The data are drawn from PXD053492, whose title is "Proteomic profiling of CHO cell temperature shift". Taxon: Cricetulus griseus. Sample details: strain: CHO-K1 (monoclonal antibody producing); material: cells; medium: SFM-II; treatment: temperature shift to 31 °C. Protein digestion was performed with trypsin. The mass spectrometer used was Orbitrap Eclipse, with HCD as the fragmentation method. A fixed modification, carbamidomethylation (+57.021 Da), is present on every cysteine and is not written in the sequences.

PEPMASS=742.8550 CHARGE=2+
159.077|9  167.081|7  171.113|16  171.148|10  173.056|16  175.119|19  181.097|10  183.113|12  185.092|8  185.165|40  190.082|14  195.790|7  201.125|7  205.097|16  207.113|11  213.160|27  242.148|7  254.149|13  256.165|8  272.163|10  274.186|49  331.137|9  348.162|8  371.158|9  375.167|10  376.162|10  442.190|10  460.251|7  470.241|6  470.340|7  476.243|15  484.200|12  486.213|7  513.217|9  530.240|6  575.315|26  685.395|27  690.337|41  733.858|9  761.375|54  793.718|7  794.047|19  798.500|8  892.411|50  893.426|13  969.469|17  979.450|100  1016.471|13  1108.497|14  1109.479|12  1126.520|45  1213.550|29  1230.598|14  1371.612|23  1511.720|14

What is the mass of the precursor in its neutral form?
From (m/z − 1.00728) × 2 we get 1483.695 Da.

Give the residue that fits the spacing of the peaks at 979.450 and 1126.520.
The peaks are 147.070 apart, matching phenylalanine (F) with residue mass 147.068.

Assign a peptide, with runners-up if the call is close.
IGTSFSMADVSDVR
Certainty: high, 99%

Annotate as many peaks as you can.
y9 979.450 | y7 761.375 | y8 892.411 | y2 274.186 | y10 1126.520 | y6 690.337 | y11 1213.550 | y5 575.315 | y13 1371.612 | y1 175.119 | b2 171.113 | y4 476.243 | y10-H2O 1108.497 | b3-H2O 254.149 | y10-NH3 1109.479 | b3 272.163 | precursor-H2O(2+) 733.858 | internal GT 159.077